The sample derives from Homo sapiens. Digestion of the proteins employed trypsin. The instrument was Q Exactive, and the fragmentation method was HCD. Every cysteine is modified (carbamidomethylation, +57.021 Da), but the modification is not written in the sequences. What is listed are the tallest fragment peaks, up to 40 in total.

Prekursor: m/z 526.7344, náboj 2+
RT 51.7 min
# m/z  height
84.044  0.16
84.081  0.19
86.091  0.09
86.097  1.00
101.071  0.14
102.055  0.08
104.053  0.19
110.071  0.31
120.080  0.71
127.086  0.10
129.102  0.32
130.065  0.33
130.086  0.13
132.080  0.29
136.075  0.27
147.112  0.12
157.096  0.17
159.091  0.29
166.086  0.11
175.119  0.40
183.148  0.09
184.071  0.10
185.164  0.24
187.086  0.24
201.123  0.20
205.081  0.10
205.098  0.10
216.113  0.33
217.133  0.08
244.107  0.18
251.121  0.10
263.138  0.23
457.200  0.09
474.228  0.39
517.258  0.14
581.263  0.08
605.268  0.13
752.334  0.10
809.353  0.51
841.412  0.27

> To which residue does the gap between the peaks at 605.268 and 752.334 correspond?
The separation is 147.066, consistent with phenylalanine (F) at residue mass 147.068.

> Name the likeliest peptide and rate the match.
GWGFMPSDR, probability 99%

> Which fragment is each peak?
  104.053 imm(M)
  120.080 imm(F)
  159.091 imm(W)
  175.119 y1
  216.113 a2
  244.107 b2
  457.200 y4-NH3
  474.228 y4
  605.268 y5
  752.334 y6
  809.353 y7